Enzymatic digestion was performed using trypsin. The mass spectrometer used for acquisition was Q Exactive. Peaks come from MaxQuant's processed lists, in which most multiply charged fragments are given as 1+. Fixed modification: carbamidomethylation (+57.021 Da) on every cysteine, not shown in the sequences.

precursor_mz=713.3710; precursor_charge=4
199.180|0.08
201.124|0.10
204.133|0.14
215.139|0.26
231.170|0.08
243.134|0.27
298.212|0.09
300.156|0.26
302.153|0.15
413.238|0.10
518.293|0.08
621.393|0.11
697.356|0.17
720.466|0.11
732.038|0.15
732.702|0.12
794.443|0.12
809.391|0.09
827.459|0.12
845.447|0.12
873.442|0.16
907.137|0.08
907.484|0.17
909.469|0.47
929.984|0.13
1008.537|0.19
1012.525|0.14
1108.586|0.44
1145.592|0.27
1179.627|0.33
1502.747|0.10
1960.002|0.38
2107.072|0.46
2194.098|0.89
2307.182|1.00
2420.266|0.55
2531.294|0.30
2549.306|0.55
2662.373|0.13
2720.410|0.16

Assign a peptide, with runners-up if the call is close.
MGIEILSFTIKDIEDHVDYLNSLGK
Chance of being right: 99%
Other candidates: n/a

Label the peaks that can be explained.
[(201.124, "internal-LS"), (204.133, "y2"), (215.139, "internal-TI"), (243.134, "internal-IE"), (300.156, "internal-GIE"), (302.153, "b3"), (413.238, "internal-GIEI"), (518.293, "y5"), (732.038, "y19+++"), (794.443, "y7"), (809.391, "y14++"), (873.442, "y15++"), (907.137, "y24+++"), (909.469, "y8"), (929.984, "y16++"), (1008.537, "y9"), (1145.592, "y10"), (1502.747, "y13"), (1960.002, "y17"), (2107.072, "y18"), (2194.098, "y19"), (2307.182, "y20"), (2420.266, "y21"), (2531.294, "y22-H2O"), (2549.306, "y22"), (2662.373, "y23")]

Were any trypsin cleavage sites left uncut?
1, namely after K11.

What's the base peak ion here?
You are looking at y20 at m/z 2307.182, which corresponds to the last 20 residues (LSFTIKDIEDHVDYLNSLGK), charge 1+.

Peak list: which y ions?
y2, y5, y7, y8, y9, y10, y13, y14, y15, y16, y17, y18, y19, y20, y21, y22, y23 and y24.

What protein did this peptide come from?
Band 7 domain-containing protein (NEMVEDRAFT_v1g189130, A7SF43), residues 145 to 169; it is shared, with other genes numbering 1.